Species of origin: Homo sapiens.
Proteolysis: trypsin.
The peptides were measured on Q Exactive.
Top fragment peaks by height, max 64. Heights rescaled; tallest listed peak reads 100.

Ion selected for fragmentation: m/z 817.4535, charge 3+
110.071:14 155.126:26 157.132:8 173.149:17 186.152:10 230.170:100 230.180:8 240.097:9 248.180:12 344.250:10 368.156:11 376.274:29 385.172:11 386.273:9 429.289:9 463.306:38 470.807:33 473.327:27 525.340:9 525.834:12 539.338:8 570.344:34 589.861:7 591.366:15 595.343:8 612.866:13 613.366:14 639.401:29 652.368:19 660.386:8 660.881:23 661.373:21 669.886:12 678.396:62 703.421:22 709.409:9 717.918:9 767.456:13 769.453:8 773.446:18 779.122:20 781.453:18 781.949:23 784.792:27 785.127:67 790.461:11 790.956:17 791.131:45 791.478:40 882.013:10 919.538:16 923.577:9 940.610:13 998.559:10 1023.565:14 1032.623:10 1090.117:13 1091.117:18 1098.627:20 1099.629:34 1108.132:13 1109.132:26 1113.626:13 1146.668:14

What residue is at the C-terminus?
Lysine (K)

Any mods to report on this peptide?
Yes; a TMT 6/10/11-plex tag on the N-terminus, a TMT 6/10/11-plex tag on K2, phosphorylation on T4 and a TMT 6/10/11-plex tag on K14.

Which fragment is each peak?
230.170 is cleaved tag, 785.127 is precursor-98(3+) isotope, 678.396 is y4, 791.478 is y5, 463.306 is y2, 470.807 is b4-98(2+), 376.274 is y1, 784.792 is precursor-98(3+), 660.881 is b7-98(2+), 781.949 is b9-98(2+) isotope, 661.373 is y4-17, 781.453 is b9-98(2+), 919.538 is y6, 591.366 is y3, 1146.668 is y8, 110.071 is imm H, 940.610 is b4-98, 1032.623 is y7, 429.289 is b3(2+), 386.273 is b1, 660.386 is y4-18, 539.338 is b5-98(2+)

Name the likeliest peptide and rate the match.
(+229.16)-RK(+229.16)NT(+79.97)HENIQLSQSK(+229.16) - very strong, 99%